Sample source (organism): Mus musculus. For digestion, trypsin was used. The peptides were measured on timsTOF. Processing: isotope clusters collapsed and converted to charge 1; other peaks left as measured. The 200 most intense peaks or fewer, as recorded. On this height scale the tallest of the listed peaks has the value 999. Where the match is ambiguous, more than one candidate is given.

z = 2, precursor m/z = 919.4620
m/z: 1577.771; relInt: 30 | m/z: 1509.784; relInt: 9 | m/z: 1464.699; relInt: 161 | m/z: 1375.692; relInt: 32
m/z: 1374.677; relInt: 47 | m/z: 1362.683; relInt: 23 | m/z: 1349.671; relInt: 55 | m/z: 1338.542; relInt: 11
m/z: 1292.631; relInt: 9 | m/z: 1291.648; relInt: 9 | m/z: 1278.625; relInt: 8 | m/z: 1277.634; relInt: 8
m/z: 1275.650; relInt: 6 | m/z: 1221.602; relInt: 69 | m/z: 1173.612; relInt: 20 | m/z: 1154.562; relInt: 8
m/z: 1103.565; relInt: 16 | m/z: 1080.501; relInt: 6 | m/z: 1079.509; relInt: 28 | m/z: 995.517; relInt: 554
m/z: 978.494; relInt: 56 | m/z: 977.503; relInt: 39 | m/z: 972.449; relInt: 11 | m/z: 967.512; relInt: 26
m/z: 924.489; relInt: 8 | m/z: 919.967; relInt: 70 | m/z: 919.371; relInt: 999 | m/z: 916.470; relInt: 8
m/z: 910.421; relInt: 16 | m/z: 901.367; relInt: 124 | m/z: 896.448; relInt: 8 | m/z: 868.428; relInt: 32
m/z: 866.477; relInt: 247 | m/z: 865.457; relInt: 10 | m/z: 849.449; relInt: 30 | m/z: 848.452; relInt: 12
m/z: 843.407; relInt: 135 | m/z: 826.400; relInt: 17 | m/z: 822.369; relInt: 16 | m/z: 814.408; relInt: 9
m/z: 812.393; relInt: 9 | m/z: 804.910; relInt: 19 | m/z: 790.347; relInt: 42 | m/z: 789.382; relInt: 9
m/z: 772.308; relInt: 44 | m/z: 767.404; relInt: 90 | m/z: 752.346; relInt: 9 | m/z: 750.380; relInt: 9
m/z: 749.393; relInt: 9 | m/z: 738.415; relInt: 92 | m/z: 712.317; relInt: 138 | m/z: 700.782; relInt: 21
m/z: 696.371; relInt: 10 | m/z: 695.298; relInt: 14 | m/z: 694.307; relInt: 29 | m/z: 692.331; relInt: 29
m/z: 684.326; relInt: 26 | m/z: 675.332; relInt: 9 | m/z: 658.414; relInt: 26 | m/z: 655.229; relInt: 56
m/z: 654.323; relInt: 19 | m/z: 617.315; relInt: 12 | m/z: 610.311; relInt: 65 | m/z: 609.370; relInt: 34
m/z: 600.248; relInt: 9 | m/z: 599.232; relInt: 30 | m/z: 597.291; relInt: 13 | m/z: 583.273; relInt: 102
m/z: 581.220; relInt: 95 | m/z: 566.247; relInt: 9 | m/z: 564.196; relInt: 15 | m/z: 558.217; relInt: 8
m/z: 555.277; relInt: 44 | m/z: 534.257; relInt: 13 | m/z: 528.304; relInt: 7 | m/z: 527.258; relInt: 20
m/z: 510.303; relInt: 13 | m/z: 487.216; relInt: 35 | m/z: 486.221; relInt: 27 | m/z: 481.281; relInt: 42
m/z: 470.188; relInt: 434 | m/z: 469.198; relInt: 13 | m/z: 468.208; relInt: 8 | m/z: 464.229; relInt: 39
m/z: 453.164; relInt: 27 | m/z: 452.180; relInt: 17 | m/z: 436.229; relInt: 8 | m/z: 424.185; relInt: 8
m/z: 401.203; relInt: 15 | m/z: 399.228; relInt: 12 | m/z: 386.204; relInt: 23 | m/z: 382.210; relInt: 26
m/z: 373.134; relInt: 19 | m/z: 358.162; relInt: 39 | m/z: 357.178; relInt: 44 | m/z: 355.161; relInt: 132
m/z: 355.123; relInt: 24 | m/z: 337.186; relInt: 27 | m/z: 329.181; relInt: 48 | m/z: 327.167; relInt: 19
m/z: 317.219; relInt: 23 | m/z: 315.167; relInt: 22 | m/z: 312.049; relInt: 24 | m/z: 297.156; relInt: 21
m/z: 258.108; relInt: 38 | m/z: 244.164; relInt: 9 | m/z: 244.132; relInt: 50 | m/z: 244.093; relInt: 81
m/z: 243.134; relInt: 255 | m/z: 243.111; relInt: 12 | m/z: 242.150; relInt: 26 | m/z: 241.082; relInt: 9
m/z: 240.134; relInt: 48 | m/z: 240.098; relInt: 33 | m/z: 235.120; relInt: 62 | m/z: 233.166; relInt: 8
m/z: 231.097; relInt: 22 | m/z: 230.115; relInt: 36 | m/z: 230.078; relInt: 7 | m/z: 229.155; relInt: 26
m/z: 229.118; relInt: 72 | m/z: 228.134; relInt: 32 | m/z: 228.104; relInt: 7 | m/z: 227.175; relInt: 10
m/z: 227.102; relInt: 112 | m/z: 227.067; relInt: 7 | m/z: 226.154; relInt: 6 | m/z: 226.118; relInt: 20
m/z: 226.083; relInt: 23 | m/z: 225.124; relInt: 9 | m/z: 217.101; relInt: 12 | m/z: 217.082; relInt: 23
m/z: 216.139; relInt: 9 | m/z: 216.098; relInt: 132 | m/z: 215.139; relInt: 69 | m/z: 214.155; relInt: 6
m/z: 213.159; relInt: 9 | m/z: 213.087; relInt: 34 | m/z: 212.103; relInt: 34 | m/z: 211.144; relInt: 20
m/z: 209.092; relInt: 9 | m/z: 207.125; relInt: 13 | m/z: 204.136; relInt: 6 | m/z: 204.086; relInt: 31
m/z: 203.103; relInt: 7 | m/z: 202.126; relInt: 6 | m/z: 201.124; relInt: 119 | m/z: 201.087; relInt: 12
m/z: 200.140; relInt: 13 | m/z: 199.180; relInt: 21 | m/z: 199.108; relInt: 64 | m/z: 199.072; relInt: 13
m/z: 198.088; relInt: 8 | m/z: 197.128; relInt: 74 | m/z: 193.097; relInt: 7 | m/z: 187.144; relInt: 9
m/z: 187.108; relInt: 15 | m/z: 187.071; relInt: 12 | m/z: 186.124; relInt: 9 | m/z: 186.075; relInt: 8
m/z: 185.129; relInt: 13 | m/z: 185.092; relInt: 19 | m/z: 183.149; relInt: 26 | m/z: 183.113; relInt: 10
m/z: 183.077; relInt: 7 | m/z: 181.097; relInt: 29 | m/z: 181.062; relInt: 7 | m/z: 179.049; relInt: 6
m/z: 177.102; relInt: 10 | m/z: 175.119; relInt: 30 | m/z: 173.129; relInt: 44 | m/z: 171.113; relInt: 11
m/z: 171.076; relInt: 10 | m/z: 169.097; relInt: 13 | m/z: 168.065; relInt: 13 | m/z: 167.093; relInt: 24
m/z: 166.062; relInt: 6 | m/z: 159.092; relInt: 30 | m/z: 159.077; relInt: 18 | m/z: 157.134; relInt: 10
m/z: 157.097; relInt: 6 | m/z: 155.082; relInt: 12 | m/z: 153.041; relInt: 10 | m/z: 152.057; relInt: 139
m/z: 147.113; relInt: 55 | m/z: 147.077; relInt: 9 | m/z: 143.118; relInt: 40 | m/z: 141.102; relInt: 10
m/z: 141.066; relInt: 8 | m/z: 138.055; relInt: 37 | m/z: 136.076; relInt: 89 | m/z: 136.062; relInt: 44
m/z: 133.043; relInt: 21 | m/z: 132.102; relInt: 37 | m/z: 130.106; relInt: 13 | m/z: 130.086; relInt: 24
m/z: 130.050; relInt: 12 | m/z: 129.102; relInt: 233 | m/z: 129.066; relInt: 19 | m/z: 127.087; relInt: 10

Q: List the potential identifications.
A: AGEKPNGLVEPEQDLEL
How sure: 99%
Next best: none in contention

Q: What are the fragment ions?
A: b2 129.066; y1 132.102; a3 230.115; b3-18 240.098; y2-18 243.134; b3 258.108; GEK-18 internal 297.156; GEK internal 315.167; EQD-18 internal 355.123; PEQ internal 355.161; QDL internal 357.178; DLE internal 358.162; EQD internal 373.134; PNGL internal 382.210; b4 386.204; PEQD internal 470.188; PNGLV internal 481.281; EQDL internal 486.221; PEQDL internal 583.273; y5 617.315; b7 654.323; b13^2 675.332; PEQDLE internal 712.317; b8-18 749.393; b8-17 750.380; b8 767.404; y7 843.407; b9-17 849.449; b9 866.477; y8 972.449; b10-18 977.503; b10-17 978.494; b10 995.517; b12 1221.602; b13 1349.671; b14 1464.699; b15 1577.771

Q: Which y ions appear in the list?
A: y1, y5, y7 and y8.

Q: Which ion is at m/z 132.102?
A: m/z 132.102 represents y1, namely the last residue (L), charge 1+.